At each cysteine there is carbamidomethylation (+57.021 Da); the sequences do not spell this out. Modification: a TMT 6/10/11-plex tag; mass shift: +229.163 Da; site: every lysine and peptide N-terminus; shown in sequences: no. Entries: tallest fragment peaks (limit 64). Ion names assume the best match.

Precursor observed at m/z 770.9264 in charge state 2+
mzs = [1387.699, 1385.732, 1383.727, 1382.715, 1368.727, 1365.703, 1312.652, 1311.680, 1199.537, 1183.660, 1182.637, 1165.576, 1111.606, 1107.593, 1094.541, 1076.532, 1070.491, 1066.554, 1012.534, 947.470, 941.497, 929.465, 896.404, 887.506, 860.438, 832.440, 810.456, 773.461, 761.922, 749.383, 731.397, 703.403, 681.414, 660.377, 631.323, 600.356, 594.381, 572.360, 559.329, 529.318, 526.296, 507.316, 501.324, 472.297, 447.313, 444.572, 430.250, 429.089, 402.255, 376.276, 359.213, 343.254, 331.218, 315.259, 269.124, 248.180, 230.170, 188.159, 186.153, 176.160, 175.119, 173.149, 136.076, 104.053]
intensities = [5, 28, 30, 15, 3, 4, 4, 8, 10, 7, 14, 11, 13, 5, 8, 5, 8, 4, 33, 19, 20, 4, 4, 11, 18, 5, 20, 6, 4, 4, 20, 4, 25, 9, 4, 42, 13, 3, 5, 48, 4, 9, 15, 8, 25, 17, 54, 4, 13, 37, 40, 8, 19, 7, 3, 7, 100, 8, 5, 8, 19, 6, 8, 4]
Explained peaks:
M immonium 104.053
whole tag 230.170
a(1)+ 331.218
b(1)+ 359.213
y(1)+ 376.276
a(2)+ 402.255
b(2)+ 430.250
y(2)+ 447.313
a(3)+ 501.324
b(3)+ 529.318
a(4)+ 572.360
y(3)+ 594.381
b(4)+ 600.356
y(4)+ 681.414
a(5)+ 703.403
b(5)+ 731.397
parent-H2O++ 761.922
y(5)+ 810.456
a(6)+ 832.440
b(6)+ 860.438
b(7)-H2O+ 929.465
y(6)+ 941.497
b(7)+ 947.470
y(7)+ 1012.534
b(8)-H2O+ 1076.532
b(8)+ 1094.541
y(8)+ 1111.606
b(9)+ 1165.576
y(9)+ 1182.637
ID: EAVAMESFAK
ID confidence: high
Molecular formula: C63[13C]8H115N13[15N]2O20S
Calculated monoisotopic mass: 1539.8373 Da
Intensity explained: 68%
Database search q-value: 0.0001
Protein match: T-complex protein 1 subunit beta (Cct2, Q5XIM9)
Organism: Rattus norvegicus
Stretches of unproven order: none

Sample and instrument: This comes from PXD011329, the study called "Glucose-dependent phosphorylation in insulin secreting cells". The sample under study is from Rattus norvegicus. Experimental condition: strain: INS-1E; material: cell lysate; medium: Krebs-Ringer bicarbonate HEPES buffer; multiplexed conditions: high glucose 16.7 mM and low glucose 2.5 mM at 5, 30 and 60 min. Digestion protease: trypsin. The instrument in this experiment was LTQ Orbitrap Elite.